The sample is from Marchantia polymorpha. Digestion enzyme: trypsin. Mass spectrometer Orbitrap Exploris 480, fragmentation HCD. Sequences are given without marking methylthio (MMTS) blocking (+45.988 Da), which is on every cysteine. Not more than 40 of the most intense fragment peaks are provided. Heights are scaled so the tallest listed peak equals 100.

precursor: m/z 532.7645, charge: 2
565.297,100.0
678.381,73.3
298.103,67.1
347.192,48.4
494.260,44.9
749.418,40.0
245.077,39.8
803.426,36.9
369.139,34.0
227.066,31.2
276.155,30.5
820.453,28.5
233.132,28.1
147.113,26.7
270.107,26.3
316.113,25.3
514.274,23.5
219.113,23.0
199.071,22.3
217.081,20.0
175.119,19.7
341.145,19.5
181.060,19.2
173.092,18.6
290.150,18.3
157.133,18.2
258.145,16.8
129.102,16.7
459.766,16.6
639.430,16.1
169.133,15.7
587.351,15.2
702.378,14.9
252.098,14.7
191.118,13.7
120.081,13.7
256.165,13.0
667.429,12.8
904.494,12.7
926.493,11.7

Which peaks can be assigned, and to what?
147.113 (y1); 276.155 (y2); 347.192 (y3); 494.260 (y4); 565.297 (y5); 678.381 (y6); 749.418 (y7); 820.453 (y8); 245.077 (b2); 316.113 (b3); 129.102 (y1-H2O); 258.145 (y2-H2O); 803.426 (y8-NH3); 227.066 (b2-H2O); 298.103 (b3-H2O); 369.139 (b4-H2O); 217.081 (a2); 191.118 (internal AF-CO); 219.113 (internal AF); 256.165 (internal AAI); 290.150 (internal AFA); 120.081 (imm. F)

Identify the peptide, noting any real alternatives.
EDAAIAFAEK (prob. 99%)

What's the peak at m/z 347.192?
The ion y3 accounts for m/z 347.192: the last 3 residues (AEK), charge 1+.